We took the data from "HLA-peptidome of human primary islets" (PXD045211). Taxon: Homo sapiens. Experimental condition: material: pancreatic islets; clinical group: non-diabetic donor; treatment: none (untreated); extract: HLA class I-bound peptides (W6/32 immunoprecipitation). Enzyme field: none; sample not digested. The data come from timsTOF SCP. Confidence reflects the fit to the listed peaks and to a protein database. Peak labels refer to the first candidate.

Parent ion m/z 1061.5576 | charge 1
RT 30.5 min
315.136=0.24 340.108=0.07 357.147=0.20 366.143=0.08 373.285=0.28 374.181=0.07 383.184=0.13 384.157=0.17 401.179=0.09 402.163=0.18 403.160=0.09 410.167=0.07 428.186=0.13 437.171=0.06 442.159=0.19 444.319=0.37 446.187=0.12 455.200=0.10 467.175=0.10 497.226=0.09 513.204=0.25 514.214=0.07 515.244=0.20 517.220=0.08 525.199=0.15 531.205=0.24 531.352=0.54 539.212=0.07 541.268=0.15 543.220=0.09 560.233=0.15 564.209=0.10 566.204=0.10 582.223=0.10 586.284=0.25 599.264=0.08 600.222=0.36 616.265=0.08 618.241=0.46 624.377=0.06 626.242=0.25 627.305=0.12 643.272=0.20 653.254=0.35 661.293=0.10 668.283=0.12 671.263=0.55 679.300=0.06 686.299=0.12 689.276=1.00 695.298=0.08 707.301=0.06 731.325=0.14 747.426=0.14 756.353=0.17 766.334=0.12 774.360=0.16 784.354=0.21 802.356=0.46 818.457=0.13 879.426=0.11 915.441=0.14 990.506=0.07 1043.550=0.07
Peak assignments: y3 373.285; y4 444.319; y5 531.352; y7 747.426; y8 818.457; y10 990.506; b4 315.136; b5 402.163; b6 531.205; b7 618.241; b8 689.276; b9 802.356; b10 915.441; b5-H2O 384.157; b6-H2O 513.204; b7-H2O 600.222; b8-H2O 671.263; b9-H2O 784.354; a9 774.360; prec-H2O 1043.550; b5 M+1 403.160; b6-H2O M+1 514.214
Interpretation: AGDASESALLK
Est. probability: 99%
Competing matches: none
Molecular formula: C44H76N12O18; Calculated mass: 1060.5401 Da; Intensity explained: 54%; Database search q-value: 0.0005; Measured neutral mass: 1060.550 Da; Order taken from the database: G2-D3